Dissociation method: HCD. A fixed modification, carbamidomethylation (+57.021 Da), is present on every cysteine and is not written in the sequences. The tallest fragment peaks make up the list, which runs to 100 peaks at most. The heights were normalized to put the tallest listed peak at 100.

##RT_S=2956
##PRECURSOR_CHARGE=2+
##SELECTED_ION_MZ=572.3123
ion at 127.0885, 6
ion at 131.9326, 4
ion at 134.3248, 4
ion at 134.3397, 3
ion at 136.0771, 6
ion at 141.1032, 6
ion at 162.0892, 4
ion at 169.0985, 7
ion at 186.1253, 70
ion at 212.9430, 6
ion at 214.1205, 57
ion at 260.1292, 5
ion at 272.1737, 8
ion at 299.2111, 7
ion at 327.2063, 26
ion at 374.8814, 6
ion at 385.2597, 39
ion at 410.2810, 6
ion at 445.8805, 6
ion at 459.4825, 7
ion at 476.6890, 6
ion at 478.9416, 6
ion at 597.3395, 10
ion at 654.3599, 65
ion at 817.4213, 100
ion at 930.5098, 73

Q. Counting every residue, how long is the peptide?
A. Length: 10 residues.

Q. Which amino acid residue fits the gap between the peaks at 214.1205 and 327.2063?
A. Observed difference: 113.0858. Matching residue: leucine or isoleucine (L/I). Residue mass: 113.0841.

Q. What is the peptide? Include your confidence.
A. NVLYGPDLPR
Confidence: 0.90

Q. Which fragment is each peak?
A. y2 +PR = 272.17 | y3 +L = 385.26 | y5 +PD = 597.34 | y6 +G = 654.36 | y7 +Y = 817.42 | y8 +L = 930.51 | b2 +NV = 214.12 | b3 +L = 327.21 | a2 = 186.13 | a3 = 299.21 | imm(Y) = 136.08

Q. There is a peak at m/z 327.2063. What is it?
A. It is b3 at m/z 327.2063: the first 3 residues (NVL), charge 1+.

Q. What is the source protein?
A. Pregnancy-specific beta-1-glycoprotein 1 (PSG1, P11464), residues 327 to 336; the same sequence is also encoded elsewhere (other genes: 5).

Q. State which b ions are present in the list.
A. b2 and b3.

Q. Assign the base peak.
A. The identity of the m/z 817.4213 peak is y7: the last 7 residues (YGPDLPR), charge 1+.